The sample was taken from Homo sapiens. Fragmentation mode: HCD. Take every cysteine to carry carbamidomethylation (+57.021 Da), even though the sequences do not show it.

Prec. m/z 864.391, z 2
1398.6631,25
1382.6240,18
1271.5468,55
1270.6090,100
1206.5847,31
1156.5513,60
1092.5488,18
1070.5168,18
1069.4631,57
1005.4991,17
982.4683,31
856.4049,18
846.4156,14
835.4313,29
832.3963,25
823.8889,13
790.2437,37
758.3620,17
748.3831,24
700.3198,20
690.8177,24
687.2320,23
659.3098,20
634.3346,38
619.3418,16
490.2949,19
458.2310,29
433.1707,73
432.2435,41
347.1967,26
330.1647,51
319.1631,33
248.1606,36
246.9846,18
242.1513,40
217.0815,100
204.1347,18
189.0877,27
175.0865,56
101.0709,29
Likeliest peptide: TDLQNSSM(ox)SEEELTK
Match probability: 0.90
Modifications: oxidation on M8; Calculated mass: 1726.7567 Da; Share of listed intensity explained: 38%; Protein match: Peroxisomal biogenesis factor 19 (PEX19, P40855); Position in protein: 141-155; Taxon: Homo sapiens; Measured neutral mass: 1726.767 Da; Residues whose order the peaks leave open: T1-D2, N5-S6, E12-L13, T14-K15
Explained peaks:
1398.6631,25 "n/a"
1382.6240,18 "n/a"
1271.5468,55 "n/a"
1270.6090,100 "n/a"
1206.5847,31 "n/a"
1156.5513,60 "n/a"
1092.5488,18 "n/a"
1070.5168,18 "n/a"
1069.4631,57 "y9"
1005.4991,17 "n/a"
982.4683,31 "y8"
856.4049,18 "n/a"
846.4156,14 "n/a"
835.4313,29 "y7"
832.3963,25 "prec-CH4SO(2+)"
823.8889,13 "n/a"
790.2437,37 "n/a"
758.3620,17 "n/a"
748.3831,24 "y6"
700.3198,20 "n/a"
690.8177,24 "y12-H2O(2+)"
687.2320,23 "n/a"
659.3098,20 "b6"
634.3346,38 "n/a"
619.3418,16 "y5"
490.2949,19 "y4"
458.2310,29 "b4"
433.1707,73 "n/a"
432.2435,41 "n/a"
347.1967,26 "n/a"
330.1647,51 "b3"
319.1631,33 "n/a"
248.1606,36 "y2"
246.9846,18 "n/a"
242.1513,40 "n/a"
217.0815,100 "b2"
204.1347,18 "n/a"
189.0877,27 "a2"
175.0865,56 "n/a"
101.0709,29 "imm. Q"